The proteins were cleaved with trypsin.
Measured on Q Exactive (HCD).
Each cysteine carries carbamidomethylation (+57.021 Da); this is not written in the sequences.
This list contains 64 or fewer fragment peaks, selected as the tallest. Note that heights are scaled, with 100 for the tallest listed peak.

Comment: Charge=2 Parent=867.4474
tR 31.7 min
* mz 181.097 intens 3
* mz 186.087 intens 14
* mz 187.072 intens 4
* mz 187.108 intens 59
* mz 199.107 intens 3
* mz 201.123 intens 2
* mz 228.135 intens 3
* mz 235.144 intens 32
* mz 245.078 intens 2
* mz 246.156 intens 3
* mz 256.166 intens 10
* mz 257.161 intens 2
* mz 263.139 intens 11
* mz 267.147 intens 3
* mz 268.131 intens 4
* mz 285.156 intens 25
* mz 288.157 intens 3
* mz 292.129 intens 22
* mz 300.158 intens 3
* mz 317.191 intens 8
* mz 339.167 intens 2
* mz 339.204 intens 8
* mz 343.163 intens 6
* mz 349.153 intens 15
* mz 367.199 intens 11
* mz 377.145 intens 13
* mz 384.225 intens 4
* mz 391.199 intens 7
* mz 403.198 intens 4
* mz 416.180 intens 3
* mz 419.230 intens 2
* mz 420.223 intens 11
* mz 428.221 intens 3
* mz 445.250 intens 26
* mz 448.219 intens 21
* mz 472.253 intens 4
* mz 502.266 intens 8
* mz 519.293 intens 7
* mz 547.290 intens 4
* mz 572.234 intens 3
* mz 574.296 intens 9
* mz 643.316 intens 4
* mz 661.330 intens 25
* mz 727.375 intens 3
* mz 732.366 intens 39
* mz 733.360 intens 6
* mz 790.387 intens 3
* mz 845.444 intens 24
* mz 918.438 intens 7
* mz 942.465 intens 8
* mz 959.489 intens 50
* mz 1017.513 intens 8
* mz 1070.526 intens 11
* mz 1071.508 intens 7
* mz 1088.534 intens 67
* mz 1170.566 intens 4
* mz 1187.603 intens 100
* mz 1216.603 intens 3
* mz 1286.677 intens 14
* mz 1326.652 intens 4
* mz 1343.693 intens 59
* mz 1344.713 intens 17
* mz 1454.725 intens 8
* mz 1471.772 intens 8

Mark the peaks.
y2 at 246.16 | y3 at 317.19 | y4 at 445.25 | y5 at 574.30 | y6 at 661.33 | y7 at 732.37 | y8 at 845.44 | y9 at 959.49 | y10 at 1088.53 | y11 at 1187.60 | y12 at 1286.68 | y13 at 1343.69 | y14 at 1471.77 | b2 at 263.14 | b3 at 391.20 | b4 at 448.22 | b5 at 547.29 | y4-17 at 428.22 | y6-18 at 643.32 | y9-17 at 942.47 | y10-18 at 1070.53 | y10-17 at 1071.51 | y11-17 at 1170.57 | y13-17 at 1326.65 | y14-17 at 1454.73 | y14-18^2 at 727.38 | a2 at 235.14 | a4 at 420.22 | a5 at 519.29 | internal-QG at 186.09 | internal-NL at 228.14 | internal-GVV at 256.17 | internal-QGV at 285.16 | internal-YQ at 292.13 | internal-VEN at 343.16 | internal-YQG at 349.15 | internal-QGVV at 384.23 | internal-ASEQ at 416.18

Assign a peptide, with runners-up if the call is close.
VYQGVVENLASEQAAR
How sure: 0.99